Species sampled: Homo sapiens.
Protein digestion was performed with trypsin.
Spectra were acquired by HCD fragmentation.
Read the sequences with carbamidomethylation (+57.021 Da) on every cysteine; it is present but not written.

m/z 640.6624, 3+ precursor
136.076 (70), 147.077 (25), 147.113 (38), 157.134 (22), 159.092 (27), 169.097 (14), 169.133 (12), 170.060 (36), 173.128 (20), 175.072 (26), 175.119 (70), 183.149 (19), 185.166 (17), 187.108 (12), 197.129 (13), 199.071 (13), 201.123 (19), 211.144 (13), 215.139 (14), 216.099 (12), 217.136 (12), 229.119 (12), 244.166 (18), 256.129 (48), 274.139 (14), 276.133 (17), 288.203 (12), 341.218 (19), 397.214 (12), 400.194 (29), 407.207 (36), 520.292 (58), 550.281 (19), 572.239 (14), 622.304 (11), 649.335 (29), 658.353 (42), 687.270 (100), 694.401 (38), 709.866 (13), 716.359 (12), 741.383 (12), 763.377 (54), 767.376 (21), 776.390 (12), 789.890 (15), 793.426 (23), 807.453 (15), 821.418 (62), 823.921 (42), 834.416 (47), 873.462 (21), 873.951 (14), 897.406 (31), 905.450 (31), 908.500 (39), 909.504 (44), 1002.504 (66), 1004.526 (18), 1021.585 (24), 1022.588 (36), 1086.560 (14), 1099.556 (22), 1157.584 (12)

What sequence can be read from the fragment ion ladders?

The neutral mass is 1918.965 Da for the 3+ precursor at m/z 640.6624.

Start at 19.018 (water plus a proton) and follow the y series from the C-terminus:
y1 175.119: +156.101 = R
y3 407.207: +232.088 = possibly M + T
y4 520.292: +113.085 = L/I
y5 649.335: +129.043 = E
y6 763.377: +114.042 = N
y7 834.416: +71.039 = A
y8 905.450: +71.034 = A
y9 1002.504: +97.054 = P
y10 1099.556: +97.052 = P
Mass difference, last y ion to MH+: 820.42 = a gap, left open

We read the b series from the N-terminus, starting from a proton (1.007):
b2 175.072: +174.065 = possibly S + S
b3 274.139: +99.067 = V
b? 658.353: +384.214 = a gap, left open
b? 821.418: +163.065 = Y
b? 1086.560: +265.142 = possibly H + K

What the steps support is [174.065 Da]V[384.214 Da]YPPAANEL[232.088 Da]R; they leave the rest open. L = Leu or Ile.

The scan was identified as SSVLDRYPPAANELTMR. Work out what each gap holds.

SS accounts for the 174.065 gap (calc. 174.064).
LDR accounts for the 384.214 gap (calc. 384.212).
TM accounts for the 232.088 gap (calc. 232.088).
Calculated mass 1918.957 Da; observed 1918.965 Da.

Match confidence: 0.99
Explained peaks: 136.076 = imm(Y), 147.077 = a2, 169.097 = int. PA, 175.072 = b2, 175.119 = y1, 187.108 = int. SV, 197.129 = int. LT-H2O, 201.123 = int. LD-CO, 215.139 = int. LT, 229.119 = int. LD, 256.129 = b3-H2O, 274.139 = b3, 407.207 = y3, 520.292 = y4, 550.281 = y10 2+, 649.335 = y5, 658.353 = b6, 709.866 = y12 2+, 763.377 = y6, 767.376 = y13 2+, 793.426 = a7, 821.418 = b7, 823.921 = y14 2+, 834.416 = y7, 873.462 = y15 2+, 905.450 = y8, 1002.504 = y9, 1086.560 = b10, 1099.556 = y10